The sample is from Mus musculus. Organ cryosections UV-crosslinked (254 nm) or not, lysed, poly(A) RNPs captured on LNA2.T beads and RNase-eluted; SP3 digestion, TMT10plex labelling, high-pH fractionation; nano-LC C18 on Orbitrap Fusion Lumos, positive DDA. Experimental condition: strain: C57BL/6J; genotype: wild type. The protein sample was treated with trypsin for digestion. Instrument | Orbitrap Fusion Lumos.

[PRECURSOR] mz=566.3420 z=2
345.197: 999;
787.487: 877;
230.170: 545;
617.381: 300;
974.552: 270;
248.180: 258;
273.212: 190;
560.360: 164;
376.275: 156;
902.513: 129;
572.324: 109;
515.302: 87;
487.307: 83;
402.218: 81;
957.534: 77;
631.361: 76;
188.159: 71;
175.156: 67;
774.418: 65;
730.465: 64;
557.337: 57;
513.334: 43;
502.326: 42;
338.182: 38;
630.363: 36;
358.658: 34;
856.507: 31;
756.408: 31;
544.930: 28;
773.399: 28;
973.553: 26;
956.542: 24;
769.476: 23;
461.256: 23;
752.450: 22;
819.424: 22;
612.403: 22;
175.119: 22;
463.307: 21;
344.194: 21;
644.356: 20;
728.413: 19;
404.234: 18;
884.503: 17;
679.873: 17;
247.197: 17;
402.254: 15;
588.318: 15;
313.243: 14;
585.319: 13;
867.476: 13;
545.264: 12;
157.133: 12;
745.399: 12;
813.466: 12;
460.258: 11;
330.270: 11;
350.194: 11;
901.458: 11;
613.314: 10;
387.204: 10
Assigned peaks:
mz,ion
230.170,whole tag
345.197,b1
376.275,y1
402.218,b2
463.307,y2
487.307,a3
515.302,b3
557.337,p-H2O 2+
560.360,y3
572.324,b4
617.381,y4
728.413,a6
730.465,y5
756.408,b6
769.476,y6-H2O
787.487,y6
Peptide call: [TMT6plex]-N[Deamidated]GLGPSK[TMT6plex]
Confidence: 99%
Precursor mass error: -0.6 ppm
Matched intensity: 65%
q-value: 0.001
Protein: Fibronectin (Fn1, P11276)
Location: 1670-1676